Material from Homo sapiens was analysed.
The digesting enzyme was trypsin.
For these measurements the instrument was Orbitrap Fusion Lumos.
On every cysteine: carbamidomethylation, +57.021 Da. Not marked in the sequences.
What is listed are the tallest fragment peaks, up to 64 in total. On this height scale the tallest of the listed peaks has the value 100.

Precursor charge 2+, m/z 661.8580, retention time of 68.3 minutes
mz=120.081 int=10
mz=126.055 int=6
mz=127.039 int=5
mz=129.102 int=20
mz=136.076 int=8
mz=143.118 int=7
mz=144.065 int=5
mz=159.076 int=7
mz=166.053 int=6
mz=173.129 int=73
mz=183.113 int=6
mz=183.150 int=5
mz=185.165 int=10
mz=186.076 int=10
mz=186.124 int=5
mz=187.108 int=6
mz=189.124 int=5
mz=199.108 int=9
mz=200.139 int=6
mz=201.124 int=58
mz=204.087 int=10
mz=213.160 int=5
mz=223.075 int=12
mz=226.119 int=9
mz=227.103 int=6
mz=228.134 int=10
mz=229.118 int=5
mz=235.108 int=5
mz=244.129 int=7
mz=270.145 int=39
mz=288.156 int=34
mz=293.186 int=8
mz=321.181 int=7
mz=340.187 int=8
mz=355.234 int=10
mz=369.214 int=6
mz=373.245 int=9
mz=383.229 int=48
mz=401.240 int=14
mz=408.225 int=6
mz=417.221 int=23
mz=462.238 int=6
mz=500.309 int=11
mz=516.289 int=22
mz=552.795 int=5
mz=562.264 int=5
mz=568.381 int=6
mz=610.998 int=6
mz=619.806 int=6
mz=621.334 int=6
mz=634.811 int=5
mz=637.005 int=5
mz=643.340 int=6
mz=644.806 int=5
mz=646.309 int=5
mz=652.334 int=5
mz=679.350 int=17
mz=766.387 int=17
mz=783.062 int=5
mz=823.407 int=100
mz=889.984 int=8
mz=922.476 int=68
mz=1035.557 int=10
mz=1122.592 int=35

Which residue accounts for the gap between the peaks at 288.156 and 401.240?
The gap comes to 113.084. The residue that fits is leucine or isoleucine (L/I), residue mass 113.084.

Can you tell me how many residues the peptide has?
The peptide has 13 residues.

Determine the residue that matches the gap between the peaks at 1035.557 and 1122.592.
gap=87.035; residue=serine (S); residue mass=87.032

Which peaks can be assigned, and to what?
{"417.221": "y4", "516.289": "y5 +V", "679.350": "y6 +Y", "766.387": "y7 +S", "823.407": "y8 +G", "922.476": "y9 +V", "1035.557": "y10 +I", "1122.592": "y11 +S", "201.124": "b2 +SI", "288.156": "b3 +S", "401.240": "b4 +I", "500.309": "b5 +V", "552.795": "y11-H2O++", "183.113": "b2-H2O", "270.145": "b3-H2O", "383.229": "b4-H2O", "173.129": "a2", "373.245": "a4", "185.165": "int IV-CO", "213.160": "int IV", "226.119": "int VGS-H2O", "244.129": "int VGS", "136.076": "Y immonium"}

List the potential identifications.
1. SISIVGSYVGNRA, probability 0.99

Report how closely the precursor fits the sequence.
Theoretical m/z 661.8568; mass error +1.8 ppm.